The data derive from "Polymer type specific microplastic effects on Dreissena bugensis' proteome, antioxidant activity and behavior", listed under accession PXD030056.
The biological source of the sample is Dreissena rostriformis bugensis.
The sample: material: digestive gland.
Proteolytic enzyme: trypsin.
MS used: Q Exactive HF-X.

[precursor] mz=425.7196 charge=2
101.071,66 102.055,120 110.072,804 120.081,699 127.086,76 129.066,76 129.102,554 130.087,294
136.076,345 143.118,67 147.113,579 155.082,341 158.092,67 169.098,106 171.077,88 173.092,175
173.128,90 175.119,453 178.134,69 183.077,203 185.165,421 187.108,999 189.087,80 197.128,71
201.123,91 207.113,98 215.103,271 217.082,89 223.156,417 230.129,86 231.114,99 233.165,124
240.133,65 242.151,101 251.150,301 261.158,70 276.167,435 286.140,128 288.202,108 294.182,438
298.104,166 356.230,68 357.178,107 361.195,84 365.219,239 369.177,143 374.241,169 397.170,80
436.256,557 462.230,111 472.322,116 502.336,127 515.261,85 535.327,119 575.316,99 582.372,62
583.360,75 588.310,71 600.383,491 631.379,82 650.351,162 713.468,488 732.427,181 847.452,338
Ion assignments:
- 147.113: y1
- 294.182: y2
- 365.219: y3
- 436.256: y4
- 535.327: y5
- 650.351: y6
- 361.195: y7++
- 129.102: y1-H2O
- 130.087: y1-NH3
- 183.077: b2-H2O
- 298.104: b3-H2O
- 397.170: b4-H2O
- 102.055: a1
- 173.092: a2
- 242.151: internal VAA
- 286.140: internal ADV
- 357.178: internal ADVA
- 120.081: imm. F
ID: EADVAAFK, 99%
PTMs: none | Chemical formula: C38H59N9O13 | Calculated monoisotopic mass: 849.4232 Da | Precursor mass error: +1.7 ppm | Explained intensity: 34% | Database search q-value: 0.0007 | Neutral mass: 849.425 Da | Order taken from the database: none